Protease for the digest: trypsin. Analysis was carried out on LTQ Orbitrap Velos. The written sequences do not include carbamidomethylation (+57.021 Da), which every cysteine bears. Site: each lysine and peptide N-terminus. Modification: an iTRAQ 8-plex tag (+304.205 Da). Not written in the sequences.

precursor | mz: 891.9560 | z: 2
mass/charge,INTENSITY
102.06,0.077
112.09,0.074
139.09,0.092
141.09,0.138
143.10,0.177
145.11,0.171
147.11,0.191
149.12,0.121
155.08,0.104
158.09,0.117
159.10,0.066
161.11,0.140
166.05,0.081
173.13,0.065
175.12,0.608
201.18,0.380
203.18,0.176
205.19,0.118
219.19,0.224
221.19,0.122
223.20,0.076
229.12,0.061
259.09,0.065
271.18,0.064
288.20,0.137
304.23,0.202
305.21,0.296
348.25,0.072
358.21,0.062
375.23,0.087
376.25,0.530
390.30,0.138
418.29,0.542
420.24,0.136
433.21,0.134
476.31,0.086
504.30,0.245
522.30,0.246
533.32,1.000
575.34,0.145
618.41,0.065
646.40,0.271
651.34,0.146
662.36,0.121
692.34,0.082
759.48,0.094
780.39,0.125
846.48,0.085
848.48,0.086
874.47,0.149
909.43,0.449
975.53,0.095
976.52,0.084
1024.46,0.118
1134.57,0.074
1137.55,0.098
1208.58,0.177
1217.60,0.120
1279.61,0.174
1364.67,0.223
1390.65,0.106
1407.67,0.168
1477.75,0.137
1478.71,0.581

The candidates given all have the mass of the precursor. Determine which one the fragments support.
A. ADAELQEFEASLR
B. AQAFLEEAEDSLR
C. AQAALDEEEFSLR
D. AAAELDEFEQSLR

Option: C; peptide: AQAALDEEEFSLR.

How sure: 0.99
Labelled peaks: 102.06 = imm E, 112.09 = imm R-NH3, 158.09 = y1-NH3, 175.12 = y1, 229.12 = internal LD, 259.09 = internal EE, 271.18 = y2-NH3, 288.20 = y2, 348.25 = a1, 358.21 = y3-NH3, 375.23 = y3, 376.25 = b1, 476.31 = a2, 504.30 = b2, 522.30 = y4, 575.34 = b3, 651.34 = y5, 780.39 = y6, 909.43 = y7, 1024.46 = y8, 1137.55 = y9, 1208.58 = y10, 1279.61 = y11, 1407.67 = y12